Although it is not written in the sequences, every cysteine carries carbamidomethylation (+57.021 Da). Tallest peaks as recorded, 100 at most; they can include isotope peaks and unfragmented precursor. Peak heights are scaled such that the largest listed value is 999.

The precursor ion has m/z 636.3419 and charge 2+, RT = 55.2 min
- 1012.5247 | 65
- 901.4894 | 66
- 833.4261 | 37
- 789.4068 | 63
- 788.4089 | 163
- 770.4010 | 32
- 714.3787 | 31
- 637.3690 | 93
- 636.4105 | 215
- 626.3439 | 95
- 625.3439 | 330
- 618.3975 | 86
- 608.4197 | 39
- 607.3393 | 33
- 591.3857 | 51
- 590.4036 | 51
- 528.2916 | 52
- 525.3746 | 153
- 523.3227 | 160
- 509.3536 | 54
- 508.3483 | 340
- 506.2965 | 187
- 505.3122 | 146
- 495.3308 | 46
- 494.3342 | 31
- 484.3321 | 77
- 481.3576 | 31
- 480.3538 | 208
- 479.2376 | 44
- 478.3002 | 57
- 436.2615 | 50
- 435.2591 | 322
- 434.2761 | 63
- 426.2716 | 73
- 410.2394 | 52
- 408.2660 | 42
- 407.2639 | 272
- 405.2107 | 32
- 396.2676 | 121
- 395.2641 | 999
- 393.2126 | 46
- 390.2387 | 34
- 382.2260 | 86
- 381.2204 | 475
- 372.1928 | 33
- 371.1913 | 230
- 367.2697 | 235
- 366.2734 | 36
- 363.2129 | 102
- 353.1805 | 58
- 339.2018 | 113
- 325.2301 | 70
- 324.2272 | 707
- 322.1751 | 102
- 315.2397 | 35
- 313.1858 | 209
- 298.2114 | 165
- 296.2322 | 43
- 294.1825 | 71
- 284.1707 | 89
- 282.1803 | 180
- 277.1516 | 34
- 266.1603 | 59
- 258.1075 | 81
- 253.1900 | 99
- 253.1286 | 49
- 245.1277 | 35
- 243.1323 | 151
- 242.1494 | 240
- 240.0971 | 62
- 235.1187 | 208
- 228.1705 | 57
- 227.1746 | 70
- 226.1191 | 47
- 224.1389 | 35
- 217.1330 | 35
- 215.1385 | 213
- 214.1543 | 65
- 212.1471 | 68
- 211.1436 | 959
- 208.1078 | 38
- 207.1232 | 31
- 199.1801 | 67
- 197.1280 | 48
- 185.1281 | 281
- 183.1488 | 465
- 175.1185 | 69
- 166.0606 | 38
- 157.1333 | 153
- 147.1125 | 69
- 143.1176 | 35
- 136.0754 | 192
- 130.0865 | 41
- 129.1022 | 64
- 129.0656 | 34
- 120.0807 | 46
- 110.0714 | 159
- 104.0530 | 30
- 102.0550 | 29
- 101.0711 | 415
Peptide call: IEQLYPFPHK (99%)
Modified residues: none | Calculated monoisotopic mass: 1270.6710 Da | Bond coverage: 8 of 9
Peaks accounted for: 101.07 Q immonium, 102.06 E immonium, 110.07 H immonium, 120.08 F immonium, 129.10 y1-H2O, 130.09 y1-NH3, 136.08 Y immonium, 147.11 y1, 215.14 a2, 243.13 b2, 266.16 y2-H2O, 284.17 y2, 353.18 b3-H2O, 363.21 y3-H2O, 371.19 b3, 372.19 b3 iso1, 381.22 y3, 382.23 y3 iso1, 528.29 y4, 625.34 y5, 626.34 y5 iso1, 788.41 y6, 789.41 y6 iso1, 901.49 y7, 1012.52 y8-NH3

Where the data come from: Digestion enzyme: trypsin. Acquired on Q Exactive HF with HCD.